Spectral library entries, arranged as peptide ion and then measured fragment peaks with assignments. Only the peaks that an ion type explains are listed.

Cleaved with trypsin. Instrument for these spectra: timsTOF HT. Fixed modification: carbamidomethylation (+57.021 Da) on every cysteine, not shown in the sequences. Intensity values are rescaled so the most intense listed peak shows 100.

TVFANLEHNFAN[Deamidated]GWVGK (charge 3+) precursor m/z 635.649
m/z:515.261 h:1.1 ion:b_5-H2O
m/z:546.304 h:5.1 ion:y_5
m/z:565.776 h:2.2 ion:y_10²⁺
m/z:568.947 h:2.4 ion:y_15³⁺
m/z:661.332 h:2.0 ion:y_6
m/z:686.836 h:2.9 ion:y_12²⁺
m/z:732.373 h:2.7 ion:y_7
m/z:743.860 h:4.5 ion:y_13²⁺
m/z:843.902 h:3.4 ion:y_15-H2O²⁺
m/z:879.434 h:2.5 ion:y_8
m/z:993.473 h:2.5 ion:y_9
m/z:1130.540 h:2.1 ion:y_10
m/z:1259.584 h:4.0 ion:y_11
m/z:1469.679 h:2.2 ion:y_13-NH3
m/z:1486.703 h:8.6 ion:y_13
m/z:1557.747 h:16.5 ion:y_14
m/z:1687.785 h:4.1 ion:y_15-NH3
m/z:1704.817 h:100.0 ion:y_15
Match confidence: 99%